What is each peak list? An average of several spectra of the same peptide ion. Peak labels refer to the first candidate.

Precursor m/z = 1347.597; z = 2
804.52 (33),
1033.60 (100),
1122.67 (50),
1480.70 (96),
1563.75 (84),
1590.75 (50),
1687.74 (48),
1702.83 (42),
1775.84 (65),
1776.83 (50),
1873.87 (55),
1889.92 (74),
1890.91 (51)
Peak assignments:
1122.67: y9
1480.70: y12
1776.83: y14
1873.87: y15
1033.60: b9
1687.74: b14
1563.75: y13-H3PO4
1775.84: y15-H3PO4
1889.92: y16-H3PO4
804.52: b7-NH3
1702.83: b15-H3PO4
1890.91: y16-H3PO4 M+1
Top candidate: NKIVHDNPDT(ph)NDEDINMQNLFK
How sure: 0.90
Other contenders: none
Mods: phosphorylation on T10
Formula: C110H173N32O43PS
Monoisotopic mass: 2693.1793 Da

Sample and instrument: Species: Plasmodium falciparum. Which fragmentation method? CID. Expect fragment mass errors of up to 0.5 m/z.